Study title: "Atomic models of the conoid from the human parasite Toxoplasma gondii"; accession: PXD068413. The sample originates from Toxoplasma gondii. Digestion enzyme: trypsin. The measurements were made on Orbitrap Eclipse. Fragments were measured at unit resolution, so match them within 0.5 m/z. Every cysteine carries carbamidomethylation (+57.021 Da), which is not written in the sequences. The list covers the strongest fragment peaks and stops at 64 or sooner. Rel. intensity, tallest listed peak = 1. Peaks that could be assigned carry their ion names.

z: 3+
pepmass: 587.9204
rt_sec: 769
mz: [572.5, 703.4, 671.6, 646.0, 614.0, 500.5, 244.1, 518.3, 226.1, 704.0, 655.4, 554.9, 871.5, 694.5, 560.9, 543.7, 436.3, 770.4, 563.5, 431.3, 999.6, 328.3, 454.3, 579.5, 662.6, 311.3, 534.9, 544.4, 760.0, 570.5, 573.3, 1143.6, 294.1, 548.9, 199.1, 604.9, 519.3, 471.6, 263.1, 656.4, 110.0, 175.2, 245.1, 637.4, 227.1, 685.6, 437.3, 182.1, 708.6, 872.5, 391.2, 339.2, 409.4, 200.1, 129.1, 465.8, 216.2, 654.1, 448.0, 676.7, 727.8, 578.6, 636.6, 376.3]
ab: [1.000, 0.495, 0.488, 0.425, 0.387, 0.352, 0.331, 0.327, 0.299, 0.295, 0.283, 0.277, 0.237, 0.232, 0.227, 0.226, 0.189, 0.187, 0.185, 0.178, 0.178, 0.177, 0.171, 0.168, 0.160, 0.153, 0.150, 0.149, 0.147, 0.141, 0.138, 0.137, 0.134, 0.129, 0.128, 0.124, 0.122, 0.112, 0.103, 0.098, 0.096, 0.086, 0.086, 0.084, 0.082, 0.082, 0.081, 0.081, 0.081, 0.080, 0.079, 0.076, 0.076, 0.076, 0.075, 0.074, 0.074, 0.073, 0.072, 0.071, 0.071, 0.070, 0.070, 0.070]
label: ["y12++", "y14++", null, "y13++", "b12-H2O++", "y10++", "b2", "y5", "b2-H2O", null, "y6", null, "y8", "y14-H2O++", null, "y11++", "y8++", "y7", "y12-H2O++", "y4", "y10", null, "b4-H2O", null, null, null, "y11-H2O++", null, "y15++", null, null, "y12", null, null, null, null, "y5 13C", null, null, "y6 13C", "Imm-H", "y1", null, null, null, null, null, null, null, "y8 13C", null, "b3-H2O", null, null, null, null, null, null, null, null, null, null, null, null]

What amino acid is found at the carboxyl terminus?
That is arginine (R).

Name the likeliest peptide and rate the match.
1. ENIDM[Oxidation]GSGATDHSAANR (high, 99%)

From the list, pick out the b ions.
b2.

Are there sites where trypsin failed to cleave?
Zero.